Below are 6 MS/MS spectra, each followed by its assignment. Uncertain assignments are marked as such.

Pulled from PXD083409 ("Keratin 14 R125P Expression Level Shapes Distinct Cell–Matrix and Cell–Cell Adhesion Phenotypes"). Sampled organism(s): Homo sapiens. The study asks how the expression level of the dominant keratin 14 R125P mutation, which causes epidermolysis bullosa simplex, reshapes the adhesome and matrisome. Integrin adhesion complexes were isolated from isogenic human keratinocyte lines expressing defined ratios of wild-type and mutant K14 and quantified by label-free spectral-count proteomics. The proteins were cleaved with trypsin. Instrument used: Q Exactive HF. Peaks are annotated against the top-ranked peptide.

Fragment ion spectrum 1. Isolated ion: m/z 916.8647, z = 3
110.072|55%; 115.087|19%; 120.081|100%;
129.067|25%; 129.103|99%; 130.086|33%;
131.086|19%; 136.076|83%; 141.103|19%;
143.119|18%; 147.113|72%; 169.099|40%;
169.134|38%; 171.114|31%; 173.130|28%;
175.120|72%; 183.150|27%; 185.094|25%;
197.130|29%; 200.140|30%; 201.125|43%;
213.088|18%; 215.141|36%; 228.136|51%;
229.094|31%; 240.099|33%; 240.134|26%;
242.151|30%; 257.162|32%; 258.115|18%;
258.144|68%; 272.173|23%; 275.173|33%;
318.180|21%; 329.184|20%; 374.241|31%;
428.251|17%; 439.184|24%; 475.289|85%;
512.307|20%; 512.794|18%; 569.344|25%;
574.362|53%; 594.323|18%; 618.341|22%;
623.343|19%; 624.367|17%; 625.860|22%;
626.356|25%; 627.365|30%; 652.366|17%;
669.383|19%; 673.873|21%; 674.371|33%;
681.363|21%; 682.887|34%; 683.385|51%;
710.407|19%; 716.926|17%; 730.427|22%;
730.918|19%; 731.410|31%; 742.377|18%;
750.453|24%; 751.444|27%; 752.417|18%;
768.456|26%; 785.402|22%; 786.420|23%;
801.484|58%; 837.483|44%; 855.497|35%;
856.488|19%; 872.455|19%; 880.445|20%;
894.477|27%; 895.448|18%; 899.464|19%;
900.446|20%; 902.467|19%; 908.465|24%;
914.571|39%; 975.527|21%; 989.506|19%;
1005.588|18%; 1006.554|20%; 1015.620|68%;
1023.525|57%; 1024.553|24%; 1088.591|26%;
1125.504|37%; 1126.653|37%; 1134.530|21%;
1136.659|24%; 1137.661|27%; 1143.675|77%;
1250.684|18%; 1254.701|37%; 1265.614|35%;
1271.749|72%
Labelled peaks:
129.103 y1-H2O
130.086 y1-NH3
143.119 a1
147.113 y1
171.114 b1
257.162 y2-H2O
258.144 y2-NH3
275.173 y2
329.184 int. TLN
374.241 y3
428.251 b7^2
475.289 y4
574.362 y5
625.860 b11^2
626.356 b11^2 13C
627.365 y11-H2O^2
652.366 b5-NH3
673.873 b12-H2O^2
674.371 b12-NH3^2
682.887 b12^2
683.385 b12^2 13C
730.427 b13-H2O^2
730.918 b13-NH3^2
750.453 b6-H2O
751.444 b6-NH3
768.456 b6
801.484 y7
837.483 b7-H2O
855.497 b7
914.571 y8
1005.588 b9-H2O
1006.554 b9-NH3
1015.620 y9
1126.653 y10-NH3
1136.659 b10
1137.661 b20^2
1143.675 y10
1254.701 y11-NH3
1271.749 y11
Putative IDs:
1. (+42.01)-KLKQEVSPALNNLQQTLNIVTVQK: 0.90

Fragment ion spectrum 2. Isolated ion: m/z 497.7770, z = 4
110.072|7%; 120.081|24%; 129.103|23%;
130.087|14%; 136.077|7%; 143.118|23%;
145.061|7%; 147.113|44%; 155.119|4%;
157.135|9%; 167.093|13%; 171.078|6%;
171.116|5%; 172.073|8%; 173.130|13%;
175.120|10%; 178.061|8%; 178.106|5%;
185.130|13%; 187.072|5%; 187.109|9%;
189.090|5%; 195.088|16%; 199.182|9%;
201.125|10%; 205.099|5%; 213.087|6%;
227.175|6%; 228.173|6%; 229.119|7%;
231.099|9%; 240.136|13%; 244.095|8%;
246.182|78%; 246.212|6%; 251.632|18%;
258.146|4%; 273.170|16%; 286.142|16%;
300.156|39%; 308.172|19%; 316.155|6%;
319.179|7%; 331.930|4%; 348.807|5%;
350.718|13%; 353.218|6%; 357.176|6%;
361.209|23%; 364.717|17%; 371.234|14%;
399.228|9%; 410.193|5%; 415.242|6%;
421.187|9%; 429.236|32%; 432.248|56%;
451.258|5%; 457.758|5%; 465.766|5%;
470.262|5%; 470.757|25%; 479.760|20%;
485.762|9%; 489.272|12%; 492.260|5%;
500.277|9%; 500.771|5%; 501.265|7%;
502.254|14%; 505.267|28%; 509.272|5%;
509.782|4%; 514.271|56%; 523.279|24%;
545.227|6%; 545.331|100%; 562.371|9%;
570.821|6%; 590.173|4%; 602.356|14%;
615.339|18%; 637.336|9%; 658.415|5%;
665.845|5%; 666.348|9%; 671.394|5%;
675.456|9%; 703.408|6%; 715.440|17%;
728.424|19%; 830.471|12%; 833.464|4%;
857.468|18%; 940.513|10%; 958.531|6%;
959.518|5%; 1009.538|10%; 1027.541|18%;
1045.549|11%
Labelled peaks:
110.072 imm(H)
129.103 y1-H2O
130.087 y1-NH3
143.118 int. GI-CO
147.113 y1
157.135 int. LA-CO
167.093 a2
171.078 int. TS-H2O
171.116 int. GI
173.130 int. SI-CO
185.130 int. LA
187.072 int. AD
189.090 int. TS
195.088 b2
199.182 int. LL-CO
201.125 int. SI
213.087 int. ET-H2O
227.175 int. LL
228.173 y2-H2O
229.119 int. ID
231.099 int. ET
246.182 y2
251.632 b4^2
273.170 y5^2
286.142 int. IDG
300.156 int. LAD
308.172 b3
316.155 int. SID
361.209 y3
364.717 b6^2
399.228 int. IDGI
429.236 b7^2
432.248 y4
470.757 b8-H2O^2
479.760 b8^2
502.254 b4
514.271 b9-H2O^2
523.279 b9^2
545.331 y5
570.821 b10-H2O^2
615.339 b5
637.336 b11^2
658.415 y6
665.845 b12^2
715.440 y7
728.424 b6
830.471 y8
857.468 b7
940.513 b8-H2O
1027.541 b9-H2O
1045.549 b9
Putative IDs:
1. GHLH(+57.02)LLETSIDGILADVK: 0.70
2. something else: 0.30

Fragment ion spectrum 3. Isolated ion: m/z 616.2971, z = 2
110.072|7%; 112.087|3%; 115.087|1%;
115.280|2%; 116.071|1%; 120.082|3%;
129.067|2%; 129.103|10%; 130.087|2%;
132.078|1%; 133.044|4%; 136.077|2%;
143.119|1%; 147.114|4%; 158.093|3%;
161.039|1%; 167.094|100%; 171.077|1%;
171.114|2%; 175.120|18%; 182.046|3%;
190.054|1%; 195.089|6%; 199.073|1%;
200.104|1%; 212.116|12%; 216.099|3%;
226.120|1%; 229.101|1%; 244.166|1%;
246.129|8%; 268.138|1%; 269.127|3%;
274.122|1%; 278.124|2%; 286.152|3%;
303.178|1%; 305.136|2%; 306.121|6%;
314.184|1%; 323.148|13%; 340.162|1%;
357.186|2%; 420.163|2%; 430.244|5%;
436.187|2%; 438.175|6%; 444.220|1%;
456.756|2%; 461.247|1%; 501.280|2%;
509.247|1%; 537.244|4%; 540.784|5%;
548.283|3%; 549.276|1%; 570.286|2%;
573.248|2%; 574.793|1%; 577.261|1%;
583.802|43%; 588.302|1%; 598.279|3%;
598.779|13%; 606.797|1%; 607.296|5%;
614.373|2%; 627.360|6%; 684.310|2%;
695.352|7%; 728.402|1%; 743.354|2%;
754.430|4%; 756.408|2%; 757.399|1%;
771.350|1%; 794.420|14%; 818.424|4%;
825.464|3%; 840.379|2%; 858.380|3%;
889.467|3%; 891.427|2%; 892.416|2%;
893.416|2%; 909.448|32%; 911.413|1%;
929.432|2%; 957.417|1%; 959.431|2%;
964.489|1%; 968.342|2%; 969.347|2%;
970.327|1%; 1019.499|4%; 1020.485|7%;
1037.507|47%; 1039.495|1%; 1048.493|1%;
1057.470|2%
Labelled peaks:
110.072 imm(H)
112.087 imm(R-NH3)
120.082 imm(F)
158.093 y1-NH3
167.094 a1
175.120 y1
200.104 int. AQ
286.152 y2-NH3
303.178 y2
305.136 b2-H2O
306.121 b2-NH3
323.148 b2
357.186 y3-NH3
420.163 b3-H2O
438.175 b3
444.220 y4-NH3
461.247 y4
509.247 a4
537.244 b4
548.283 y5
607.296 prec-H2O^2
684.310 b5
695.352 y6
743.354 a6
771.350 b6
794.420 y7
858.380 b7
891.427 y8-H2O
892.416 y8-NH3
893.416 y8-NH3 13C
909.448 y8
911.413 b8-H2O
1019.499 y9-H2O
1020.485 y9-NH3
1037.507 y9
1057.470 b9
Putative IDs:
1. H(+57.02)QDVFSSAQR: 0.85
2. something else: 0.15

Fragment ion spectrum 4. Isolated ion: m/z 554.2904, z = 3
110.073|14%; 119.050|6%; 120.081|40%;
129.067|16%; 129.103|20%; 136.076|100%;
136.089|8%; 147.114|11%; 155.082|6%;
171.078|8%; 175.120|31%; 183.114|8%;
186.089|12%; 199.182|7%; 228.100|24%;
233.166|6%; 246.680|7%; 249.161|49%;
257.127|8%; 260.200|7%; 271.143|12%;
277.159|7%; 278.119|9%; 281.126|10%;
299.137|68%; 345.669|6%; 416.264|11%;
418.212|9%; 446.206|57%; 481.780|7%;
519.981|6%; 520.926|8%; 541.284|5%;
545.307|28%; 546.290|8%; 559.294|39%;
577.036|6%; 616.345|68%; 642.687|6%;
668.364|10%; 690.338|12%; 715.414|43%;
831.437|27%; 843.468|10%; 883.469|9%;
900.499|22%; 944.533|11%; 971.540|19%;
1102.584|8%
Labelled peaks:
120.081 imm(F)
129.067 int. GA
171.078 b2
175.120 y1
186.089 int. GQ
228.100 b3
257.127 int. AGQ
271.143 a4
281.126 b4-H2O
299.137 b4
416.264 y3
418.212 a5
446.206 b5
541.284 b6-H2O
545.307 y4
559.294 b6
616.345 y5
690.338 b7
715.414 y6
843.468 y7
883.469 y8-NH3
900.499 y8
971.540 y9
1102.584 y10
Putative IDs:
1. (+42.01)-AGGAFLMAGQVAEQLR: 0.85
2. something else: 0.15

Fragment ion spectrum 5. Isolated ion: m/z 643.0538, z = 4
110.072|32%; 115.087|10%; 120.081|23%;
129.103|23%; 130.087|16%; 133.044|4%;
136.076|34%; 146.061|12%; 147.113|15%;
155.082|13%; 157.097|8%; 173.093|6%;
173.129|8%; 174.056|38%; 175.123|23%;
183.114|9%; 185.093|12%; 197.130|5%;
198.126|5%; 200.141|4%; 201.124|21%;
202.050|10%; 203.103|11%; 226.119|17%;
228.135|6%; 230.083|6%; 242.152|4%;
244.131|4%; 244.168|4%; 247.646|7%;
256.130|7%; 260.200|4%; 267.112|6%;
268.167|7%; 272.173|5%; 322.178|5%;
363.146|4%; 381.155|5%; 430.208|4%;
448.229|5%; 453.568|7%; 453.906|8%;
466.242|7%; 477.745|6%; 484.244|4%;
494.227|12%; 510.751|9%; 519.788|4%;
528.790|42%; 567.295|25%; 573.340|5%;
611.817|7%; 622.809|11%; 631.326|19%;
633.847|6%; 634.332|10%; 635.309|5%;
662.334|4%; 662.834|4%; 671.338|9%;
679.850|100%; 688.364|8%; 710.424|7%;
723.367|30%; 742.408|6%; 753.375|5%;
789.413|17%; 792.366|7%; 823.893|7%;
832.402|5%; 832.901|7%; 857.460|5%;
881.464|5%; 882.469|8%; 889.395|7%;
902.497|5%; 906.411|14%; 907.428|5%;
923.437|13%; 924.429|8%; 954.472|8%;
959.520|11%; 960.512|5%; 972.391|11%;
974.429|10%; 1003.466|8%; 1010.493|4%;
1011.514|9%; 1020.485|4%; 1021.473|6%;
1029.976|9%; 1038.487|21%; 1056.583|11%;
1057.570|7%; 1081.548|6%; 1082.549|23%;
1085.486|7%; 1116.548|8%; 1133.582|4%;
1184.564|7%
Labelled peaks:
110.072 imm(H)
120.081 imm(F)
136.076 imm(Y)
175.123 y1
200.141 a2
228.135 b2
247.646 y3^2
363.146 int. NEH-H2O
381.155 int. NEH
453.568 y10^3
453.906 y10^3 13C
510.751 y7^2
567.295 y8^2
622.809 y9-NH3^2
631.326 y9^2
671.338 y10-NH3^2
679.850 y10^2
723.367 y11^2
753.375 y5-NH3
792.366 b7
823.893 y12-NH3^2
832.402 y12^2
832.901 y12^2 13C
889.395 b8-NH3
906.411 b8
1003.466 y7-NH3
1020.485 y7
1029.976 y16-NH3^2
1038.487 y16^2
1116.548 y8-NH3
1133.582 y8
Putative IDs:
1. LNEHPSNNW(+31.99)SPQLSYFEYRR: 0.90

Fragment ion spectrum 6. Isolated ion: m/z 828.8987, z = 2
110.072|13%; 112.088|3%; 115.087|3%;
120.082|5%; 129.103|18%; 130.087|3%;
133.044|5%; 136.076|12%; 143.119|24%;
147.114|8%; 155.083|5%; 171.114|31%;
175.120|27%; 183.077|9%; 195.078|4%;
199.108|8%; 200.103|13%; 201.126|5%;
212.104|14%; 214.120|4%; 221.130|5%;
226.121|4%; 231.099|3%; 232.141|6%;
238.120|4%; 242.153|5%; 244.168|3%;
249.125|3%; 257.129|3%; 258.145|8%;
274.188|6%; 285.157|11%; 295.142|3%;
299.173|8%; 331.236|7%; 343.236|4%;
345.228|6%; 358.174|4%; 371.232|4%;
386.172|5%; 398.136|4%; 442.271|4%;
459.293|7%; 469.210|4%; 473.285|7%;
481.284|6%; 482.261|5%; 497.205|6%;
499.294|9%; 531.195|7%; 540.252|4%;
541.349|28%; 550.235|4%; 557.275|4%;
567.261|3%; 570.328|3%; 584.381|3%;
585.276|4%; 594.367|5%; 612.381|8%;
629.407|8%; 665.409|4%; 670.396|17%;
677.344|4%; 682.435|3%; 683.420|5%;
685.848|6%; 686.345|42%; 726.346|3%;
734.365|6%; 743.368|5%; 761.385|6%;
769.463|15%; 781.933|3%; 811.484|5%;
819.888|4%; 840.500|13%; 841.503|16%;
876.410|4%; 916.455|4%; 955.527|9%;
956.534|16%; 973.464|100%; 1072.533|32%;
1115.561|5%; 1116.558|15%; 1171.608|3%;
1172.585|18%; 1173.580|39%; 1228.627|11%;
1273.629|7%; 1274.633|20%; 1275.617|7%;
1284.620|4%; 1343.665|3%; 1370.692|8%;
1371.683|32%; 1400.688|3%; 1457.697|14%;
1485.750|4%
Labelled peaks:
112.088 imm(R-NH3)
175.120 y1
183.077 b2-NH3
200.103 b2
232.141 y2
257.129 b3
567.261 b7-H2O
743.368 y6-H2O
761.385 y6
819.888 prec-H2O^2
876.410 y7
973.464 y8
1072.533 y9
1171.608 y10
1228.627 y11
1343.665 y12
1400.688 y13
1457.697 y14
Putative IDs:
1. AQGGDGVVPDTE(+57.02)LEGR: 0.35
2. AQGGDGVVPDTELE(+57.02)GR: 0.35
3. something else: 0.30